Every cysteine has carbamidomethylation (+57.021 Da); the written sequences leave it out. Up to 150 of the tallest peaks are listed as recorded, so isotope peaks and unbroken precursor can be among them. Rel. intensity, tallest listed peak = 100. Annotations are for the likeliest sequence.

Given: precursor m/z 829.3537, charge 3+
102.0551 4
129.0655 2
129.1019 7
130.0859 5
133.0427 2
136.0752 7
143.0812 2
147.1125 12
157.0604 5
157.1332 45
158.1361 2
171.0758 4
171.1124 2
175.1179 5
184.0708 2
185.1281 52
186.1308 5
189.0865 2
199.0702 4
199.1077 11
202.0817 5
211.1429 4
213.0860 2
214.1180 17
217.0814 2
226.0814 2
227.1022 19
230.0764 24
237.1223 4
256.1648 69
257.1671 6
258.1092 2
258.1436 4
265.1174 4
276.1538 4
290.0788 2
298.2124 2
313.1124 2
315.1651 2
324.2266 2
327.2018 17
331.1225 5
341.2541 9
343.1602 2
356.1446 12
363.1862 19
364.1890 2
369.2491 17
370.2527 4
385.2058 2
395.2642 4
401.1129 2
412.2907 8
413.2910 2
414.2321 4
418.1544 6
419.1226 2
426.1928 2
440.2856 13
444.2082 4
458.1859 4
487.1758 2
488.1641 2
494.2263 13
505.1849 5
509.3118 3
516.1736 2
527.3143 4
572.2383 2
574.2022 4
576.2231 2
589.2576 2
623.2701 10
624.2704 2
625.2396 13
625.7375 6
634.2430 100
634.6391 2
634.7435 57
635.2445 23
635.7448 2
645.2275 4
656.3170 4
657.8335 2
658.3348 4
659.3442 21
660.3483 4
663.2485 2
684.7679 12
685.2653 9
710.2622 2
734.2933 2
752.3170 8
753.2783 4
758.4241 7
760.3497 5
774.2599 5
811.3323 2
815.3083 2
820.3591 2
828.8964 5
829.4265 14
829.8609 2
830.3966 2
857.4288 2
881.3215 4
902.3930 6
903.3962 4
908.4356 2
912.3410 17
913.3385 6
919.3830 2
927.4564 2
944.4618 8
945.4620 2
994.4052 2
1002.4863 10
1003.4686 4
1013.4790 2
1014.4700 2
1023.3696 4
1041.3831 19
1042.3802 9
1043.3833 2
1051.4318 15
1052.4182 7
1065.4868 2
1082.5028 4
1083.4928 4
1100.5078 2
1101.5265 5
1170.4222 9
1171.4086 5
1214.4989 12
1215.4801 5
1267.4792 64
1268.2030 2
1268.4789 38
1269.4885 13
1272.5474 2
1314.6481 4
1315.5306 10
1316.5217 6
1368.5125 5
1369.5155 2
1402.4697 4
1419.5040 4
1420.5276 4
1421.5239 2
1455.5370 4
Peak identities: immonium E (102.0551); y1-H2O (129.1019); y1-NH3 (130.0859); immonium C(cam) (133.0427); y1 (147.1125); a2 (157.1332); a2 13C (158.1361); ST-H2O internal (171.0758); TP-CO internal (171.1124); NS-H2O internal (184.0708); b2 (185.1281); b2 13C (186.1308); ST internal (189.0865); SE-H2O internal (199.0702); TP internal (199.1077); NS internal (202.0817); SE internal (217.0814); PE internal (227.1022); b3 (256.1648); b3 13C (257.1671); y2-H2O (258.1436); y2 (276.1538); EC internal (290.0788); LAL internal (298.2124); SEN-H2O internal (313.1124); SEN internal (331.1225); a4 (341.2541); PEE internal (356.1446); y3 (363.1862); y3 13C (364.1890); b4 (369.2491); b4 13C (370.2527); EEC-H2O internal (401.1129); a5 (412.2907); a5 13C (413.2910); SSEN internal (418.1544); EEC internal (419.1226); b5 (440.2856); y4 (494.2263); b6-H2O (509.3118); PEEC internal (516.1736); b6 (527.3143); y5 (623.2701); y5 13C (624.2704); y10-H2O^2+ (625.2396); y10-H2O^2+ 13C (625.7375); y10^2+ (634.2430); y10^2+ 13C (634.7435); y10^2+ 13C2 (635.2445); y10^2+ 13C3 (635.7448); y11^2+ (684.7679); y11^2+ 13C (685.2653); y6-H2O (734.2933); y6 (752.3170); PEECEE internal (774.2599); y14^2+ (815.3083); b9 (857.4288); y7 (912.3410); y7 13C (913.3385); b10 (944.4618); b10 13C (945.4620); b11-H2O (1013.4790); b11-NH3 (1014.4700); y8-H2O (1023.3696); y8 (1041.3831); y8 13C (1042.3802); y8 13C2 (1043.3833); b12-H2O (1100.5078); y9 (1170.4222); y10 (1267.4792); y10 13C (1268.4789); y10 13C2 (1269.4885); y11 (1368.5125); y11 13C (1369.5155)
Peptide call: ALALASSENSSSTPEECEEMSEK 0.99
Molecular formula: C98H160N26O45S2
Precursor mass error: -3.2 ppm
Bonds covered: 18 of 22
Protein match: Nucleolar protein 56 (NOP56, O00567)
Residues: 456-478
Neutral mass: 2485.039 Da
Residues whose order the peaks leave open: A1-L2, S7-N9

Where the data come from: The biological material was derived from Homo sapiens. Sample conditions: material: colorectal tissue, microdissected cells (FFPE); clinical group: adenoma. Tandem mass spectra were obtained by HCD.